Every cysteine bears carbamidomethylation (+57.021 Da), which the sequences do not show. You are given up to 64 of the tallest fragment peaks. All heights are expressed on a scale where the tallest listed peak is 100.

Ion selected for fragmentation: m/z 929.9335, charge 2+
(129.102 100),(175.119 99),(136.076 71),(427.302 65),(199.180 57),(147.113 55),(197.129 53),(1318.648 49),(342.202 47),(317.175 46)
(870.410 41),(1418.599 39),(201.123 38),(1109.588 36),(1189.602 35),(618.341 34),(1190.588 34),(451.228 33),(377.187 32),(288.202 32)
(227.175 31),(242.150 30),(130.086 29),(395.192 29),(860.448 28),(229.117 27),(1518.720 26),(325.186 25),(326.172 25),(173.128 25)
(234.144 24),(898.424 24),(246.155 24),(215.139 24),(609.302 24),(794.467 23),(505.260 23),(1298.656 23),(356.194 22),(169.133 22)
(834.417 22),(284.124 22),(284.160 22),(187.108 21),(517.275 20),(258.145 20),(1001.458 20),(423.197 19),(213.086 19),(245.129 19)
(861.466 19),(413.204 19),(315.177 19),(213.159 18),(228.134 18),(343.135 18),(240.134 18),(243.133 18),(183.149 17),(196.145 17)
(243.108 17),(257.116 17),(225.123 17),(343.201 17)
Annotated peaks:
136.076 immonium Y
175.119 y1
199.180 a2
227.175 b2
246.155 y2
342.202 b3
609.302 y5
870.410 y7
1001.458 y8
1418.599 y12
Sequences that fit: {"LIDVSNSEMNFAYEAR": "99%"}
Modifications: none
Chemical formula: C80H123N21O28S
Precursor mass error: -2.3 ppm
Matched intensity: 23%
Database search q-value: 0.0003
Protein: Fe2OG dioxygenase domain-containing protein (A0A5K4FFP2)
Protein positions: 463-478
Organism: Schistosoma mansoni

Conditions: The specimen is from Schistosoma mansoni. Protease used: trypsin.